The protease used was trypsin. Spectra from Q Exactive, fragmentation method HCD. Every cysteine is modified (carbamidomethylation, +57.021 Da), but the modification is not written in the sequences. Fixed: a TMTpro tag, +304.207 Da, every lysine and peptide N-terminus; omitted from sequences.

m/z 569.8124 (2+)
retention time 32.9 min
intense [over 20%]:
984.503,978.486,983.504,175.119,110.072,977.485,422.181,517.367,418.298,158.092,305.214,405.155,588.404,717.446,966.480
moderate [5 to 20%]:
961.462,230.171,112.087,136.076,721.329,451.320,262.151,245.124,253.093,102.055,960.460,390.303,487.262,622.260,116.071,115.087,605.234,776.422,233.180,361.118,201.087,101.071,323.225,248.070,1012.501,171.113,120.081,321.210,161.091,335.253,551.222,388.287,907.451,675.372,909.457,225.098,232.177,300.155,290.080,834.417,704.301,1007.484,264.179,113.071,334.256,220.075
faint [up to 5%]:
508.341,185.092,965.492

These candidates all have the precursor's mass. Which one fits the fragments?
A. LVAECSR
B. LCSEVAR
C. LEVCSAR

Answer: A (LVAECSR).

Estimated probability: 0.99
Explained peaks:
175.119: y1
422.181: y3
517.367: b2
418.298: b1
158.092: y1-NH3
305.214: cleaved tag
405.155: y3-NH3
588.404: b3
717.446: b4
112.087: imm. R-NH3
721.329: y6
262.151: y2
245.124: y2-NH3
102.055: imm. E
390.303: a1
622.260: y5
605.234: y5-NH3
361.118: AEC internal
551.222: y4
300.155: VAE internal
704.301: y6-NH3